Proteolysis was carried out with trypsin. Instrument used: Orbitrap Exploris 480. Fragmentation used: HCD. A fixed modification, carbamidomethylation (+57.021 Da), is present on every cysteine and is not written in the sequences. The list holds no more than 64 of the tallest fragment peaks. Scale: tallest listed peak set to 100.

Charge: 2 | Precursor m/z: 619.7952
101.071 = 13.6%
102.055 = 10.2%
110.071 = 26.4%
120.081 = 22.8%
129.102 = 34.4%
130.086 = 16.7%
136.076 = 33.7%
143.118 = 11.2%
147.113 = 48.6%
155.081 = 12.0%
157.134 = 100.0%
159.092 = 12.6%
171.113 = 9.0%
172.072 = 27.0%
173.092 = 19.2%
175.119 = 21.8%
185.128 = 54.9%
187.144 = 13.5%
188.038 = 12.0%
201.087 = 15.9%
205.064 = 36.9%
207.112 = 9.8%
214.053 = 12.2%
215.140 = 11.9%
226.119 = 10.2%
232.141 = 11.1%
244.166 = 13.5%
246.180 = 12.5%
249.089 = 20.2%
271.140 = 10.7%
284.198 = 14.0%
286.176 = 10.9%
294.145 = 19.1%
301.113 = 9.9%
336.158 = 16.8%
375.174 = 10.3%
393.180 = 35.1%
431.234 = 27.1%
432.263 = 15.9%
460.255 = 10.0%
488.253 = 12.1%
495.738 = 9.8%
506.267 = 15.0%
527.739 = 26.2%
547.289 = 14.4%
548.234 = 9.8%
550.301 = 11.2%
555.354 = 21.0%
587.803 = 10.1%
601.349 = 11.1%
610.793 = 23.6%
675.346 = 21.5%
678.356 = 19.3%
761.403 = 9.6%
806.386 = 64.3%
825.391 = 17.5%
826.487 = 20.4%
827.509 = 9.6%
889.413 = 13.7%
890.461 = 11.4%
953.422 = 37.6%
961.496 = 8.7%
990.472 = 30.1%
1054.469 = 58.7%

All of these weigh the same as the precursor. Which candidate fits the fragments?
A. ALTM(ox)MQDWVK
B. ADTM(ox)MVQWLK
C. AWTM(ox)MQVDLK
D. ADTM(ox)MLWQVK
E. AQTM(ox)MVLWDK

Chosen: A (ALTM(ox)MQDWVK). For the b and y ions, the match counts are 11 for A, 1 for B, 1 for C, 2 for D and 1 for E.

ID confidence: high, 90%
Peak annotations: Q immonium (101.071), y1-H2O (129.102), y1-NH3 (130.086), y1 (147.113), a2 (157.134), W immonium (159.092), b2 (185.128), y2 (246.180), b3 (286.176), y3 (432.263), y8-CH4SO 2+ (495.738), y8 2+ (527.739), y4 (547.289), precursor-CH4SO 2+ (587.803), precursor-H2O 2+ (610.793), y5 (675.346), y6 (806.386), y7 (953.422), y8-CH4SO (990.472), y8 (1054.469)